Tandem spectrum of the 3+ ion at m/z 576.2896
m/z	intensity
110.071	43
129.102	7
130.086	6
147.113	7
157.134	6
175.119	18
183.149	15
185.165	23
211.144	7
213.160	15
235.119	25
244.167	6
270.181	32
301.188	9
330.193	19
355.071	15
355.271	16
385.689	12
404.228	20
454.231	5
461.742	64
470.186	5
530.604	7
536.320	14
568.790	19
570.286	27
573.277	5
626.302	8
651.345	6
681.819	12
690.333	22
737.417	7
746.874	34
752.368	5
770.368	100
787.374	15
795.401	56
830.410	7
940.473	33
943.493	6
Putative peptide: HPLQDVDDRDTFLR
Confidence: 0.99
Modified residues: none
Elemental formula: C74H115N23O25
Calculated mass: 1725.8434 Da
Error: +2.0 ppm
Cleavages seen: 10 of 13
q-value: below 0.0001
Protein match: Phenolphthiocerol/phthiocerol polyketide synthase subunit E (ppsE, P9WQE1)
Location: 843-856
Taxon: Mycobacterium tuberculosis
Measured neutral mass: 1725.847 Da
Residues whose order the peaks leave open: V6-D7, T11-L13
Peak labels:
mz,ion
110.07,immonium H
175.12,y(1)
183.15,internal PL-CO
211.14,internal PL
235.12,b(2)
330.19,b(3)-H2O
404.23,y(6)^2+
454.23,internal PLQD
461.74,y(7)^2+
530.60,y(13)^3+
536.32,y(4)
568.79,y(9)^2+
570.29,precursor-H2O^3+
573.28,b(5)-H2O
626.30,y(10)^2+
651.35,y(5)
681.82,y(11)-NH3^2+
690.33,y(11)^2+
746.87,y(12)^2+
787.37,b(7)-H2O
795.40,y(13)^2+
Probably mixed in: VLGIPQEDGPK/2 at m/z 576.82, with y(1) 147.11, b(2) 213.16, y(2) 244.17, b(3) 270.18, y(3) 301.19, b(7) 737.42, y(7) 770.37, y(9) 940.47

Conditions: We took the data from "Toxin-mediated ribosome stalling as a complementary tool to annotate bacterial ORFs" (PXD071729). Sampled organism(s): Mycobacterium tuberculosis H37Rv. The peptides result from digestion with trypsin. Source instrument: Orbitrap Eclipse.